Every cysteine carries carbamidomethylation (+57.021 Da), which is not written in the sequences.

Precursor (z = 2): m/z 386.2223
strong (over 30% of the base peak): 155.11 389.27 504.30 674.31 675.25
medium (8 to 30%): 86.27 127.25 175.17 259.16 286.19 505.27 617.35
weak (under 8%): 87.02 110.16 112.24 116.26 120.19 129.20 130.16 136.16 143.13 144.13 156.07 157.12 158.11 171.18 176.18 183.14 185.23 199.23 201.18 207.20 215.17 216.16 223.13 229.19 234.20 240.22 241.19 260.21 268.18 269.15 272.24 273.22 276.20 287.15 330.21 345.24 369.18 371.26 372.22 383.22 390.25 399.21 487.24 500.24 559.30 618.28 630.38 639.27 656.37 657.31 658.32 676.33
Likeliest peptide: PGIDLTR
Conf.: 99%
Modifications: none; Error: +1.8 ppm; Share of listed intensity explained: 81%; Bonds covered: 6 of 6; From protein: Keratin, type I cytoskeletal 13 (KRT13, P13646); Location: 266-272; Precursor neutral mass: 770.430 Da; Termini: one end was not made by the enzyme
Labelled peaks:
  674.31 y6
  675.25 y6 iso1
  389.27 y3
  155.11 b2
  504.30 y4
  617.35 y5
  175.17 y1
  127.25 a2
  86.27 immonium L/I
  259.16 y2-NH3
  505.27 y4 iso1
  618.28 y5 iso1
  390.25 y3 iso1
  276.20 y2
  383.22 b4
  657.31 y6-NH3
  487.24 y4-NH3
  372.22 y3-NH3
  268.18 b3
  158.11 y1-NH3
  371.26 y3-H2O
  240.22 a3
  658.32 y6-NH3 iso1

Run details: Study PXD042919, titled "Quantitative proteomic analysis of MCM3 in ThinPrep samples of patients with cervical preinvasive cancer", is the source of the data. Origin (species): Homo sapiens. Conditions of this sample: material: cervical cytology cells (ThinPrep liquid-based sample); method: Orbitrap Fusion Lumos, DDA. The protease here was trypsin. Low-resolution MS/MS; allow 0.5 m/z on fragment masses.